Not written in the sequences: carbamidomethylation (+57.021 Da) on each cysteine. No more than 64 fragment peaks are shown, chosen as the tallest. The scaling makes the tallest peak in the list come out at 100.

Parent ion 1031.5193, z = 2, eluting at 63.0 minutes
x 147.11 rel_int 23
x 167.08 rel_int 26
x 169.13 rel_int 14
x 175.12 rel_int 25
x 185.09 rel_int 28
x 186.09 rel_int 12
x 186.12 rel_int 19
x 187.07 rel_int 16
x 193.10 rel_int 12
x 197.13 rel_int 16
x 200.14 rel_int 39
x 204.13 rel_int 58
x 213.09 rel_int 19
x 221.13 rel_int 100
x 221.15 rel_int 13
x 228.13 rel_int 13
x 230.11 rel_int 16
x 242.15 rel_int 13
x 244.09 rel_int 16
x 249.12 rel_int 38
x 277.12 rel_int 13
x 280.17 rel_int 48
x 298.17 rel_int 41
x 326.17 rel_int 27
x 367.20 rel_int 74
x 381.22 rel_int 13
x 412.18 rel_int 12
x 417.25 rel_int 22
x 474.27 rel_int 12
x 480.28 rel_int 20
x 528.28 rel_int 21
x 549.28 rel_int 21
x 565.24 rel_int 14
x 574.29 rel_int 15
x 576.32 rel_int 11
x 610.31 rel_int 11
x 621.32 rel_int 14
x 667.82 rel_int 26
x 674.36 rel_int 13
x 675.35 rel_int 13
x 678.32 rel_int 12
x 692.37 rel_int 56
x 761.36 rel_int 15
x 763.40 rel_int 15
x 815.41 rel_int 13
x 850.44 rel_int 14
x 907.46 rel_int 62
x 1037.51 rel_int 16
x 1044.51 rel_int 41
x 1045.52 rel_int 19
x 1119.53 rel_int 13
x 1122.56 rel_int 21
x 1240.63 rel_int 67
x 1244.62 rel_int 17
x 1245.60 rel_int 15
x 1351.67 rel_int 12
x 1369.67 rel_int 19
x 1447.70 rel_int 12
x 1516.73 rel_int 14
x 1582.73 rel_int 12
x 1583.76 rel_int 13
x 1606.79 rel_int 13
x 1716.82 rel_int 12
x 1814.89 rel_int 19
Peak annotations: y1 = 147.11; y2 = 204.13; y3 = 367.20; y4 = 480.28; y6 = 692.37; y7 = 763.40; y9 = 907.46; y10 = 1044.51; y12 = 1240.63; y13 = 1369.67; y14 = 1516.73; y15++ = 815.41; b2 = 249.12; b15 = 1582.73; y2-H2O = 186.12; y6-H2O = 674.36; y13-H2O = 1351.67; b5-H2O = 528.28; b6-H2O = 675.35; a2 = 221.13; int PS-H2O = 167.08; int PV-CO = 169.13; int PS = 185.09; int PV = 197.13; int PD = 213.09; int FE = 277.12; int PSL-H2O = 280.17; int PSL = 298.17; int EPV = 326.17; int PVHGSA = 549.28
Putative peptide: TFPSLFEPVHGSAPDIYGK (0.99)
Elemental formula: C97H140N22O28
Share of listed intensity explained: 64%
Cleavages seen: 13 of 18
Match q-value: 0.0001
Taxon: Escherichia coli
Measured neutral mass: 2061.024 Da

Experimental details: The material is from Escherichia coli. Protease used: trypsin. Note that the data were acquired on Q Exactive with HCD fragmentation.